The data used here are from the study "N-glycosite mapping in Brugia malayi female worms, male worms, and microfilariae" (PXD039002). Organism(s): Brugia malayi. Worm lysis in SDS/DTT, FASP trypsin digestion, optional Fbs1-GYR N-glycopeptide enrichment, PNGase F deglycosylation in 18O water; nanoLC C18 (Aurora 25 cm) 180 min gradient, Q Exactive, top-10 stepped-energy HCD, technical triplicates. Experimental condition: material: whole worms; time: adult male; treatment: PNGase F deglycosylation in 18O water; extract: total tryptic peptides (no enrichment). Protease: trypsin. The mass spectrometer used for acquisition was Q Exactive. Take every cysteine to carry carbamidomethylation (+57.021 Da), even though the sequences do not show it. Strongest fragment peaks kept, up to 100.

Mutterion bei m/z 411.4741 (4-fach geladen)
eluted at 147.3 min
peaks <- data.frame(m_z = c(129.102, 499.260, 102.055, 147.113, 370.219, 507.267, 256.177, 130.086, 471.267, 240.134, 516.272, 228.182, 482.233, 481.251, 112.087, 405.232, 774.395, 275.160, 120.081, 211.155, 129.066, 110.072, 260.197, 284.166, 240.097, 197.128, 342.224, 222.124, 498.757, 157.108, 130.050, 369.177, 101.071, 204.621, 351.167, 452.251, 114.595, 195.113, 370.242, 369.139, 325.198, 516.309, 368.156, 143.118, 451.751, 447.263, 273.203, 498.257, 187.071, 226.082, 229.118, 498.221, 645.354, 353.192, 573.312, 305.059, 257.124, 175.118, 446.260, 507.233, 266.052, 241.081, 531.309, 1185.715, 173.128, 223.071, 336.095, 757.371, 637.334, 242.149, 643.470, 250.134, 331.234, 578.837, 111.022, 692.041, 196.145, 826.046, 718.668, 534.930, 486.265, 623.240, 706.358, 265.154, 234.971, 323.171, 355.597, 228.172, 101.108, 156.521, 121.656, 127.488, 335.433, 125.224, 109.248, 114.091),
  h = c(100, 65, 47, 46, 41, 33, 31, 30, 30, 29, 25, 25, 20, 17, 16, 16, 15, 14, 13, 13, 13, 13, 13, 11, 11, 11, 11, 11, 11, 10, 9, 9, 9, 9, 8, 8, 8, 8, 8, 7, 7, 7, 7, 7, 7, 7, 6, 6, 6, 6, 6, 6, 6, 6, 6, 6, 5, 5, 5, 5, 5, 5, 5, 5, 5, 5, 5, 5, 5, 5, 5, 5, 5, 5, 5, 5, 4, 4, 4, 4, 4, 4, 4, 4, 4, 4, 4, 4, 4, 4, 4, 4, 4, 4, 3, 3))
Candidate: RVNELEKEEQQLK
Assignment confidence: 99%
PTMs: none | Molecular formula: C69H119N21O25 | Precursor mass error: -0.8 ppm | Matched intensity: 58% | Bonds covered: 10 of 12 | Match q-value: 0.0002 | From protein: ATPase inhibitor, mitochondrial (bma-mai-2, A0A0H5S4E0) | Location: 106-118 | Organism: Brugia malayi
Peaks accounted for: 101.071 [immonium Q], 101.108 [immonium K], 102.055 [immonium E], 112.087 [immonium R-NH3], 120.081 [b2-NH3++], 129.102 [y1-H2O+], 130.086 [y1-NH3+], 147.113 [y1+], 228.182 [a2+], 250.134 [b4++], 256.177 [b2+], 260.197 [y2+], 342.224 [a3+], 353.192 [b3-NH3+], 370.219 [b3+], 370.242 [y3-H2O+], 451.751 [y7++], 471.267 [a4+], 481.251 [b4-H2O+], 482.233 [b4-NH3+], 499.260 [b4+], 507.267 [y8-H2O++], 516.272 [y8++], 516.309 [y4+], 637.334 [y10++], 645.354 [y5+], 757.371 [y6-NH3+], 774.395 [y6+]